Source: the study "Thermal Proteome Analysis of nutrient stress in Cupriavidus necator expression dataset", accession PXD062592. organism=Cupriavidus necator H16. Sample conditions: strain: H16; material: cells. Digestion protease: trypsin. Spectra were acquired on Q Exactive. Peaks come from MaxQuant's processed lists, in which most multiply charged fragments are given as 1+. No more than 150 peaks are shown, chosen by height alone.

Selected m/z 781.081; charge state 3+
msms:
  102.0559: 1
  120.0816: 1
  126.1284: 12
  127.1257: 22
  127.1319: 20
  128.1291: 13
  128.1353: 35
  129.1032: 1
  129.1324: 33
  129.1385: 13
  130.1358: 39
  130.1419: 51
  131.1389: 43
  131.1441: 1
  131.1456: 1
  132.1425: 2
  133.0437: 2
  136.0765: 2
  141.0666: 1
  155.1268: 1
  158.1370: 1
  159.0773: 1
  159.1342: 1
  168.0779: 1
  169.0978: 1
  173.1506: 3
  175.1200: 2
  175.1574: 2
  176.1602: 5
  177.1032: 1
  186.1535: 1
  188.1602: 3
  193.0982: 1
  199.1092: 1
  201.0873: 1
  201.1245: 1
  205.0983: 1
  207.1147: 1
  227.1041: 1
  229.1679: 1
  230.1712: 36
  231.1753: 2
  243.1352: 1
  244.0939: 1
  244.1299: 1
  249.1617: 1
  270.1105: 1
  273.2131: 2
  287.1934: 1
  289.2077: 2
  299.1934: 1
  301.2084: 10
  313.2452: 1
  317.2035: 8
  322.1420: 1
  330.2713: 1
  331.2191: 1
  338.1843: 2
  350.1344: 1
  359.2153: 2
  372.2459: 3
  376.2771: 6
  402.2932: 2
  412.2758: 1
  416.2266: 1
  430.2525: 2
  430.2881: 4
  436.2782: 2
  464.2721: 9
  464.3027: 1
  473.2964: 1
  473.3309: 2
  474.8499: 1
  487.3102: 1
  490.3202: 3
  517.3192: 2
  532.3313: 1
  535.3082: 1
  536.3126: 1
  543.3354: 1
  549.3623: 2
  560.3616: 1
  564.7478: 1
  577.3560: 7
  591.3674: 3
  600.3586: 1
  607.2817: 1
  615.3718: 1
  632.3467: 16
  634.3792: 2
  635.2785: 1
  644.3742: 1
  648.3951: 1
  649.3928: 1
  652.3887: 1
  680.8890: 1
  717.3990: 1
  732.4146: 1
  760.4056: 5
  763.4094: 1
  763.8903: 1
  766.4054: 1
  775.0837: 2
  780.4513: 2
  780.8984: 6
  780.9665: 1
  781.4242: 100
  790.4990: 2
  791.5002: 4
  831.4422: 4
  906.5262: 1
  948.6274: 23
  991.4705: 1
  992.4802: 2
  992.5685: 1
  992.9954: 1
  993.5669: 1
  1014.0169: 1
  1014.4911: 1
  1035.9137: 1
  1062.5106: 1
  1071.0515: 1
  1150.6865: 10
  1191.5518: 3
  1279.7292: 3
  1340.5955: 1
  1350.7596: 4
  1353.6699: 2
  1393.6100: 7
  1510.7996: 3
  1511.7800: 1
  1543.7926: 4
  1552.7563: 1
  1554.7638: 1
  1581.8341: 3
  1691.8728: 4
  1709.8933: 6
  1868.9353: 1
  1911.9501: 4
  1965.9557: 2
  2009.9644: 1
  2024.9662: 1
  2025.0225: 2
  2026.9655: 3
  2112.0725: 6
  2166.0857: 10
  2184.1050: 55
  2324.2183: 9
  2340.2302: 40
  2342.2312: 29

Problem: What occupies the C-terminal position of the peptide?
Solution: Lysine, written K.

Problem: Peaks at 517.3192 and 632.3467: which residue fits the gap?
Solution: Difference 115.0275, in line with aspartate (D) (residue mass 115.0269).

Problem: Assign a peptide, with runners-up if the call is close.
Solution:
* [TMT6plex]-SLSDQAC[Carbamidomethyl]AESDK[TMT6plex]TNK[TMT6plex] (very strong)

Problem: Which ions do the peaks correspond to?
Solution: y(1)+ at 376.2771, y(2)+ at 490.3202, y(3)+ at 591.3674, y(4)+ at 948.6274, y(5)++ at 532.3313, y(6)+ at 1150.6865, y(7)+ at 1279.7292, y(8)+ at 1350.7596, y(9)+ at 1510.7996, y(10)+ at 1581.8341, y(11)+ at 1709.8933, y(13)+ at 1911.9501, y(14)+ at 2025.0225, b(1)+ at 317.2035, b(2)+ at 430.2881, b(3)+ at 517.3192, b(4)+ at 632.3467, b(5)+ at 760.4056, b(6)+ at 831.4422, b(7)+ at 991.4705, b(8)+ at 1062.5106, b(9)+ at 1191.5518, b(11)+ at 1393.6100, b(14)+ at 1965.9557, y(2)-NH3+ at 473.2964, y(11)-H2O+ at 1691.8728, b(2)-H2O+ at 412.2758, a(1)+ at 289.2077, a(2)+ at 402.2932, a(5)+ at 732.4146, prec-H2O+++ at 775.0837, E immonium at 102.0559, C(cam) immonium at 133.0437, whole tag at 230.1712, reporter ion at 126.1284, reporter ion at 127.1257, reporter ion at 127.1319, reporter ion at 128.1291, reporter ion at 128.1353, reporter ion at 129.1324, reporter ion at 129.1385, reporter ion at 130.1358, reporter ion at 130.1419, reporter ion at 131.1389, reporter ion at 131.1441, reporter ion at 131.1456, reporter ion isotope at 132.1425, whole tag isotope at 231.1753

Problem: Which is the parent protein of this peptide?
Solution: Zn-dependent protease with chaperone function (htpX1, Q0K9K3), residues 68 to 82; number of other genes with the same peptide: 1.